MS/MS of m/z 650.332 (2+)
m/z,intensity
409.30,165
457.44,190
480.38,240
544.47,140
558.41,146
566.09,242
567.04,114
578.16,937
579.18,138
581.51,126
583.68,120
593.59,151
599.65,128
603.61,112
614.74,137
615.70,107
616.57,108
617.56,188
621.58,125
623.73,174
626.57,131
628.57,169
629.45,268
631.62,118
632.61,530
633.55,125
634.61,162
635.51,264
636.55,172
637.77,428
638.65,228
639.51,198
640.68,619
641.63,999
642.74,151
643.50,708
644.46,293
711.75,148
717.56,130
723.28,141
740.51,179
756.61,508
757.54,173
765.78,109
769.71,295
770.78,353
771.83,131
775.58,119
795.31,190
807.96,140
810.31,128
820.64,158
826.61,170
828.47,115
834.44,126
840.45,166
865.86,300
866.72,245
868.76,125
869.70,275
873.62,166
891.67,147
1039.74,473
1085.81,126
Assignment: VDSELIYAYAR (0.99)
Molecular formula: C59H90N14O19; Monoisotopic mass: 1298.6507 Da; Share of listed intensity explained: 28%; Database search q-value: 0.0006; Precursor neutral mass: 1298.649 Da; Order not fixed by the main ion series: V1-D2, S3-E4, Y9-R11
Fragment ions:
| m/z | ion |
|---|---|
| 641.63 | precursor-H2O++ |
| 643.50 | y5 |
| 756.61 | y6 |
| 644.46 | y5 iso1 |
| 869.70 | y7 |
| 480.38 | y4 |
| 757.54 | y6 iso1 |
| 873.62 | b8-H2O |
| 409.30 | y3 |
| 820.64 | b7 |
| 891.67 | b8 |
| 544.47 | b5 |
| 1085.81 | y9 |

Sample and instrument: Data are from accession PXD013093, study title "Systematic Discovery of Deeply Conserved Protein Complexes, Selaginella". The specimen is from Selaginella moellendorffii. Conditions of this sample: run type: fraction series; material: green tissue; extract: native protein extract, size exclusion chromatography; fraction: SEC fraction 04. The digestion used trypsin. Measurements were performed with Orbitrap Fusion Lumos as the instrument. Fragment masses are of low resolution, good to about 0.5 m/z.